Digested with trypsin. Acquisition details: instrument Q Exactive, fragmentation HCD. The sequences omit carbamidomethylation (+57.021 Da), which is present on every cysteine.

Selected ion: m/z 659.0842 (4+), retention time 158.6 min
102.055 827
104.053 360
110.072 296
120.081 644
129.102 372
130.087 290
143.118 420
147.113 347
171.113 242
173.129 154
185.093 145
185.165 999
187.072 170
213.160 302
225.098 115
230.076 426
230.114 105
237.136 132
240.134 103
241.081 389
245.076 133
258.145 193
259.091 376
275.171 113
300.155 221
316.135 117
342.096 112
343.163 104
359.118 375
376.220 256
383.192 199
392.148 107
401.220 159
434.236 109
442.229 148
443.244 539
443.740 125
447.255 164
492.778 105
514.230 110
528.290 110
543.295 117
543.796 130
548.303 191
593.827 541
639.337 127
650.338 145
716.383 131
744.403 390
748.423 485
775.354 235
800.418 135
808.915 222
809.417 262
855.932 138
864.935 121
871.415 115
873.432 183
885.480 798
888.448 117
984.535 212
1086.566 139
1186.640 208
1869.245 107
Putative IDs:
1) VINDEFGIEEGLMTTVHSITATQK | 99%
Modified residues: none | Elemental formula: C114H185N29O40S | Precursor mass error: +0.9 ppm | Backbone bonds with an ion: 17 of 23 | From protein: Glyceraldehyde-3-phosphate dehydrogenase (DASC09_001690, A0AAV5QDP2) | Order not fixed by the main ion series: V1-I2, N3-D4, E5-F6, G11-M13, S18-I19
Peaks accounted for:
185.165  a2
102.055  Imm-E
885.480  y8
120.081  Imm-F
593.827  y11++
443.244  y8++
748.423  y7
230.076  internal ND
143.118  internal GI-CO
744.403  y14++
241.081  internal EE-H2O
259.091  internal EE
359.118  internal NDE
129.102  y1-H2O
104.053  Imm-M
147.113  y1
213.160  b2
110.072  Imm-H
130.087  y1-NH3
809.417  y15++ isotope
376.220  y3
171.113  internal GI
775.354  b7
808.915  y15++
300.155  internal GIE
1186.640  y11
258.145  y2-NH3
548.303  y5
873.432  y16++
187.072  internal EG
447.255  y4
442.229  b4
650.338  y12-H2O++
245.076  internal DE
237.136  internal VH
543.796  y10++ isotope
639.337  y18+++
864.935  y16-NH3++
888.448  b8
543.295  y10++
871.415  b8-NH3
225.098  internal HS
275.171  y2
434.236  y8-H2O++
392.148  internal DEF
230.114  internal TQ
492.778  y9++
343.163  internal IND